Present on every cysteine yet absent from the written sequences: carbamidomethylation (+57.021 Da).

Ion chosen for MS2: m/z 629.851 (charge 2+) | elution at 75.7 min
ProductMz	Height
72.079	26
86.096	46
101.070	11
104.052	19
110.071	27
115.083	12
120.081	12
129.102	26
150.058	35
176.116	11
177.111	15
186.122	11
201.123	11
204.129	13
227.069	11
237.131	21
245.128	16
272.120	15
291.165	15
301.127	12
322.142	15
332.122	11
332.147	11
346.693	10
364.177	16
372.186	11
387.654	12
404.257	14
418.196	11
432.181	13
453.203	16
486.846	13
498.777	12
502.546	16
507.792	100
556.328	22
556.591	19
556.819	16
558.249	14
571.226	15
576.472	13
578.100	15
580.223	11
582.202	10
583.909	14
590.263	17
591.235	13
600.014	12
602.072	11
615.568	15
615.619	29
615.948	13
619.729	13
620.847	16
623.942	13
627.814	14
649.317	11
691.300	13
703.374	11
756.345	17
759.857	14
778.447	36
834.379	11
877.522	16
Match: FPHVGFGILSGK 90%
Chemical formula: C61H91N15O14
Monoisotopic mass: 1257.6870 Da
Intensity explained: 36%
Organism: Haloferax mediterranei
Observed mass: 1257.687 Da
Order not fixed by the main ion series: F1-P2, G5-I8, S10-K12
Peaks accounted for: 72.079 = V immonium | 86.096 = L/I immonium | 110.071 = H immonium | 120.081 = F immonium | 129.102 = y1-H2O | 186.122 = y2-H2O | 245.128 = b2 | 291.165 = y3 | 364.177 = b3-H2O | 404.257 = y4 | 498.777 = y10-H2O++ | 507.792 = y10++ | 620.847 = precursor-H2O++ | 778.447 = y8 | 877.522 = y9

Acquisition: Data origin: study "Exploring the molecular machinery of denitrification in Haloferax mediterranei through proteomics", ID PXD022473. The sample was sourced from Haloferax mediterranei ATCC 33500. Conditions of this sample: strain: R-4 (ATCC 33500); material: membrane fraction (detergent micelles); genotype: wild type; treatment: anaerobic with 50 mM nitrate (denitrifying); time: 6 days anaerobic incubation; medium: 20% salt water with 0.5% yeast extract; extract: Triton X-100 solubilised membrane proteins; method: reversed-phase peptide LC, positive ESI QTOF, Auto MS/MS. The digestion used trypsin. Acquired with CID fragmentation.